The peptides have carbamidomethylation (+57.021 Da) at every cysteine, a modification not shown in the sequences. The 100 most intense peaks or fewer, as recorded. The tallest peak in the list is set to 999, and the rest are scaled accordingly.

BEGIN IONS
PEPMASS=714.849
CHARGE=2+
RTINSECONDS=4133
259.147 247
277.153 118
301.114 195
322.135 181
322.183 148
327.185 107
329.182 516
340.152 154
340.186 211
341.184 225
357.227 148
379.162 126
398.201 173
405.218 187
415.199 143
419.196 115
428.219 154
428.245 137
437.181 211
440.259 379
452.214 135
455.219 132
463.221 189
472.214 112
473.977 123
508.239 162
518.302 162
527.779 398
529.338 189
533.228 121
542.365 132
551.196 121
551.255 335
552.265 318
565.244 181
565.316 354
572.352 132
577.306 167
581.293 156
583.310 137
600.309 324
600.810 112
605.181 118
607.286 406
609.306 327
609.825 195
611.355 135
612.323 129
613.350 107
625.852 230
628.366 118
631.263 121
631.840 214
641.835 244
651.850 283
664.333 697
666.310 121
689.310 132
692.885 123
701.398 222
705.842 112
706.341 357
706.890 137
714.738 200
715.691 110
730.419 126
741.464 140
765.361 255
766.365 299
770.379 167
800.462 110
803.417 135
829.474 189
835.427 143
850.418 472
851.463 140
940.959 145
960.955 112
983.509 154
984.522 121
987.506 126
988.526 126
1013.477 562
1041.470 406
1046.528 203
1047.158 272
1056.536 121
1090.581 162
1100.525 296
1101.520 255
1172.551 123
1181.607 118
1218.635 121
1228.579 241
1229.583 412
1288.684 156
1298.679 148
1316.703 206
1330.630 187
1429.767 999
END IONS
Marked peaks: y2 (322.18), b4 (329.18), int(GASY) (379.16), b5-H2O (398.20), y3-H2O (419.20), int(SYW) (437.18), y4 (551.26), y5 (664.33), p-H2O++ (705.84), p-NH3++ (706.34), b7 (765.36), y6 (850.42), y7 (1013.48), y8 (1100.53), y8 M+1 (1101.52), y10 (1228.58)
Match: VTGASYWINDFR 99%
Modified residues: none; Matched intensity: 23%; Backbone bonds with an ion: 7 of 11; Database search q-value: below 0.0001

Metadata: Sample species: Flavobacterium johnsoniae. Sample details: medium: CYE medium. The sample was digested using trypsin. Tandem mass spectra were obtained on timsTOF Pro.